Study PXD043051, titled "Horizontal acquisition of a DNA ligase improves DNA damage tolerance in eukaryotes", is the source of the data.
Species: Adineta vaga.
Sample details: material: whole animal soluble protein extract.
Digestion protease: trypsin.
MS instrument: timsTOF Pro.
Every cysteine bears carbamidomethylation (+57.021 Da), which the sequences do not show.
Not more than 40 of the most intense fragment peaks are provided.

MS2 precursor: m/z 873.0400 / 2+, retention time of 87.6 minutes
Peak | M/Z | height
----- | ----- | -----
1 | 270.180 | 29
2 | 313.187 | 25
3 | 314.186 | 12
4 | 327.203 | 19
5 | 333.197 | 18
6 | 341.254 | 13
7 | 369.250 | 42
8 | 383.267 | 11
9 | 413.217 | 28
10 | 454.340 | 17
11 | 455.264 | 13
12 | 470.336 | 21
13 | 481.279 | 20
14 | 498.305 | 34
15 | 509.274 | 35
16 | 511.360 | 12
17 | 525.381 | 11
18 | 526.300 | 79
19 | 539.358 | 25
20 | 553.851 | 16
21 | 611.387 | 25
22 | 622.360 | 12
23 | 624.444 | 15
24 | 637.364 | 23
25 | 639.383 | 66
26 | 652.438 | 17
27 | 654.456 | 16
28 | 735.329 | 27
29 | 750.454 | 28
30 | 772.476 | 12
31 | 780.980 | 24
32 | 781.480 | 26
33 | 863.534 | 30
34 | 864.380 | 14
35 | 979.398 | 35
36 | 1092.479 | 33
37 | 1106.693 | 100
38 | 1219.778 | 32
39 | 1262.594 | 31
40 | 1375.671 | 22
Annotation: {"y4+": 470.336, "y6+ +AI": 654.456, "y10+": 1106.693, "y10++": 553.851, "y11+ +L": 1219.778, "y15++": 780.980, "b3+ +IAQ": 313.187, "b6+ +GGV": 526.300, "b7+ +L": 639.383, "b6-NH3+": 509.274, "b7-NH3+": 622.360, "a6+": 498.305, "a7+": 611.387, "int GVL": 270.180, "int GGVL": 327.203, "int PNIQAI": 637.364, "y15++ isotope": 781.480}
What it could be:
* IAQGGVLPNIQAILLPK [highly likely]
PTMs: none
Precursor error: +2.5 ppm
Share of listed intensity explained: 54%
Bonds covered: 6 of 16
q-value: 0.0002